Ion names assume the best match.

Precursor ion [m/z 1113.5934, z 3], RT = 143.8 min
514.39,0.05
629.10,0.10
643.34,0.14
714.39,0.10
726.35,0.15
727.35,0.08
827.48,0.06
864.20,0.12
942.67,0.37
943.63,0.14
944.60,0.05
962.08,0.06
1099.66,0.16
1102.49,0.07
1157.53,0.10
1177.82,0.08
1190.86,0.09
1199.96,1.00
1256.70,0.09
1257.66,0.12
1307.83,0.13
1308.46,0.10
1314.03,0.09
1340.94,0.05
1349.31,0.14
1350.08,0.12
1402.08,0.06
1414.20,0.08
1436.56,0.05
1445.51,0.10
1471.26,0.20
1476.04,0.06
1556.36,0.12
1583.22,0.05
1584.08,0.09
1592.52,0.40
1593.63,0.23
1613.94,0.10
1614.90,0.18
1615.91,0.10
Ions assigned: 726.35 -> y6+, 514.39 -> b3+ +[+229.1629]-GLN, 643.34 -> b4+ +E, 714.39 -> b5+ +A, 827.48 -> b6+ +I, 1157.53 -> b9+ +DTN, 1256.70 -> b10+ +V, 1099.66 -> b18++, 1583.22 -> b27++, 727.35 -> y6+ 13C
Top hit: [+229.1629]-GLNEAIDTNVLSLRPVYLNTAEGMSIYR
Match probability: 90%
Not ruled out: none close
PTMs: a TMT 6/10/11-plex tag on the N-terminus
Formula: C144[13C]4H241N38[15N]O46S
Precursor mass error: +1.2 ppm
Explained intensity: 18%
Bond coverage: 9 of 27
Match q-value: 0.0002
Source protein: Uridine kinase (PAPYR_9417, A0ABQ8UFN3)
Protein's organism: Paratrimastix pyriformis
Residues whose order the peaks leave open: G1-N3, D7-N9, L11-L18, N19-E22, G23-Y27

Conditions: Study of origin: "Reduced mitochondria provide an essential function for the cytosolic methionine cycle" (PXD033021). The biological material was derived from Paratrimastix pyriformis. Digested with trypsin. Data were collected with CID fragmentation on Orbitrap Fusion. Fragment m/z values are accurate only to about 0.5.